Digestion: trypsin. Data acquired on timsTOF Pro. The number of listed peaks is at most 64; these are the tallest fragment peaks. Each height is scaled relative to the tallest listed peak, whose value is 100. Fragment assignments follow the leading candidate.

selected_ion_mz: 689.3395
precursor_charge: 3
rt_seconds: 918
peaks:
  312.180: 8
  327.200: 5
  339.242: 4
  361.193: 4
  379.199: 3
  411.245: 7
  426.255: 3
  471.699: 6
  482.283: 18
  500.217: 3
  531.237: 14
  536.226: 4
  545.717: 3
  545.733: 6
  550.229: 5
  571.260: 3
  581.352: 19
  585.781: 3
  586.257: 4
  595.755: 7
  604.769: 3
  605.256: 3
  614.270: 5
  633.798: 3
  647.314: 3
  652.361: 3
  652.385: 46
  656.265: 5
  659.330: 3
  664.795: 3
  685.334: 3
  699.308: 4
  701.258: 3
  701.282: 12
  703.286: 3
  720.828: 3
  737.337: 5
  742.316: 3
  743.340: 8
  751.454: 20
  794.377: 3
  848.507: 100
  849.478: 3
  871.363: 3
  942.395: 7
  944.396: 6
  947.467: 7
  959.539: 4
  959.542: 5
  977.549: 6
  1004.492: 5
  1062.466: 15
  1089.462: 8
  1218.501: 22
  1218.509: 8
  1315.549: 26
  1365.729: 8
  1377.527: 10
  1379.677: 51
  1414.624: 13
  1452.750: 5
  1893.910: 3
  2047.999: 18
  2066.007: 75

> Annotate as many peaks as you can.
y8 at 848.507; prec at 2066.007; y6 at 652.385; b12 at 1315.549; y7 at 751.454; y5 at 581.352; y4 at 482.283; b13 at 1414.624; b6 at 701.282; y2 at 312.180; b11 at 1218.509; b10 at 1089.462; b14 2+ at 743.340; y13 at 1365.729; b9 at 942.395; y3 at 411.245; y9 at 977.549; b9 2+ at 471.699; y14 at 1452.750; y9-H2O at 959.542; b10-H2O 2+ at 536.226

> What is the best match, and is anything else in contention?
- AFEEHSPSGFEPVAVAVHR (confidence 99%)

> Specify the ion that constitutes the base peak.
Peak at m/z 848.507, assigned y8: the last 8 residues (PVAVAVHR), charge 1+.

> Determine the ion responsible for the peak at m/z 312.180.
mz=312.180; ion=y2; description=the last 2 residues (HR), charge 1+